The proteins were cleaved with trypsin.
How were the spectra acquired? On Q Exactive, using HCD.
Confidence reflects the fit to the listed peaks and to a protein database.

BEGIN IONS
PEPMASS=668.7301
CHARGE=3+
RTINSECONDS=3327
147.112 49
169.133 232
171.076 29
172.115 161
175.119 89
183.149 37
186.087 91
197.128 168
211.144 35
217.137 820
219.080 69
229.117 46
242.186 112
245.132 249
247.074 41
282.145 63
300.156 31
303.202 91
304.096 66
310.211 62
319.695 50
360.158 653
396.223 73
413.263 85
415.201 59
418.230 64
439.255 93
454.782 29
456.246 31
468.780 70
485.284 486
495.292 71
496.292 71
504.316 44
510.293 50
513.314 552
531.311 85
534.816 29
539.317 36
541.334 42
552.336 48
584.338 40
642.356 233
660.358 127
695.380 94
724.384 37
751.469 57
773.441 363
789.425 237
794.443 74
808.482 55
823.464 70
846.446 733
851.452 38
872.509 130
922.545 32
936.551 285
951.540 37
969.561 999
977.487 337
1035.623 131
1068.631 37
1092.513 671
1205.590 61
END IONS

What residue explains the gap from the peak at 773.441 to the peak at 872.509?
The observed gap, 99.068, agrees with the residue mass of valine (V), 99.068.

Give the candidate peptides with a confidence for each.
IKPTTPIGQVPVLEIDGVK
Confidence: 0.99
Other possibilities: none

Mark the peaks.
147.112 → y1+
242.186 → b2+
282.145 → internal PTT-H2O
300.156 → internal PTT
303.202 → y3+
310.211 → internal PVL
319.695 → b6++
396.223 → internal PIGQ
418.230 → y4+
439.255 → internal PVLE
468.780 → b9++
485.284 → y9++
495.292 → internal PIGQV
510.293 → internal PTTPI
531.311 → y5+
534.816 → y10++
541.334 → b5+
552.336 → internal PVLEI
660.358 → y6+
751.469 → b7+
773.441 → y7+
808.482 → b8+
872.509 → y8+
936.551 → b9+
951.540 → y9-H2O+
969.561 → y9+
1035.623 → b10+
1068.631 → y10+